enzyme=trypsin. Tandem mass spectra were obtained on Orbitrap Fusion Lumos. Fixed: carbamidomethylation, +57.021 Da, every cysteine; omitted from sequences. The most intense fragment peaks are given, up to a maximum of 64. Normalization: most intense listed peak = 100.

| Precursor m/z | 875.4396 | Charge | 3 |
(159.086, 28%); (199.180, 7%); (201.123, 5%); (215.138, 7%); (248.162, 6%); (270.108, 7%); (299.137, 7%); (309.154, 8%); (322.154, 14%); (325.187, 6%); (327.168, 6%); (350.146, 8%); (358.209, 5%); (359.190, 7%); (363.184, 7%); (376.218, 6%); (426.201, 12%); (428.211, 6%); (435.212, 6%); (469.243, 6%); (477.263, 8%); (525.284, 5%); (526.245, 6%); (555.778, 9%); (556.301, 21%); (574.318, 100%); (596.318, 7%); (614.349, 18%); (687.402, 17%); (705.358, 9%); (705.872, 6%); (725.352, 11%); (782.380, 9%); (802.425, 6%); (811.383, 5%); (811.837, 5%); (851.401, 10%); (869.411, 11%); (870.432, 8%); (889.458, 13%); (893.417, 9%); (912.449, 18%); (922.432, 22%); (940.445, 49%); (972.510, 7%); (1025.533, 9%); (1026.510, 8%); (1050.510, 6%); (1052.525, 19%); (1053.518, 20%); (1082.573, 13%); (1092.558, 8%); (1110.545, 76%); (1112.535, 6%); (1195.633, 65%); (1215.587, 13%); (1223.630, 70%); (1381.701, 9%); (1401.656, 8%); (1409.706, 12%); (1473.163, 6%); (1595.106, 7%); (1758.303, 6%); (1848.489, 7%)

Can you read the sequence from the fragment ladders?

Precursor m/z 875.4396, charge 3+, neutral mass 2623.297 Da.

y ladder from the C-terminus, baseline water + proton = 19.018:
y2 248.162: +229.144 = a gap consistent with K + T
y3 376.218: +128.056 = Q
y4 477.263: +101.045 = T
y5 574.318: +97.055 = P
y6 687.402: +113.084 = L/I
y7 802.425: +115.023 = D
y8 889.458: +87.033 = S
y9 1052.525: +163.067 = Y
y10 1215.587: +163.062 = Y
y11 1401.656: +186.069 = W
From: last y ion; to: whole peptide (MH+); difference: 1222.65 = a gap, not read here

b series, read from the N-terminus, beginning at a proton (1.007):
b? 525.284: +524.277 = a gap, not read here
b? 596.318: +71.034 = A
b? 725.352: +129.034 = E
b? 782.380: +57.028 = G
b? 869.411: +87.031 = S
b? 940.445: +71.034 = A
b? 1053.518: +113.073 = L/I
b? 1110.545: +57.027 = G
b? 1223.630: +113.085 = L/I
b? 1409.706: +186.076 = W

Partial sequence: [524.277]AEGSALGLWYYSDLPTQ[229.144]. Any L could be I.

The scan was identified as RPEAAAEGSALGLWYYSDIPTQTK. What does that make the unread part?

RPEAA accounts for the 524.277 gap (calc. 524.271).
TK accounts for the 229.144 gap (calc. 229.143).
The peptide's calculated mass is 2623.292 Da.

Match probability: 0.99
Labelled peaks: {"y5": 574.318, "b12": 1110.545, "b13": 1223.630, "a13": 1195.633, "b10": 940.445, "b10-H2O": 922.432, "y5-H2O": 556.301, "b11": 1053.518, "y9": 1052.525, "a10": 912.449, "y6": 687.402, "WY-CO internal": 322.154, "y8": 889.458, "y10": 1215.587, "b14": 1409.706, "b9-H2O²⁺": 426.201, "b9": 869.411, "b7": 725.352, "b9-H2O": 851.401, "b8": 782.380, "b14²⁺": 705.358, "a11": 1025.533, "b12²⁺": 555.778, "y11": 1401.656, "WY internal": 350.146, "b12-H2O": 1092.558, "y4": 477.263, "y3-NH3": 359.190, "b7²⁺": 363.184, "b6": 596.318, "y21-H2O²⁺": 1112.535, "y7": 802.425, "PTQT internal": 428.211, "y3": 376.218, "y2": 248.162, "b9²⁺": 435.212, "y19²⁺": 1050.510, "y3-H2O": 358.209, "b5": 525.284}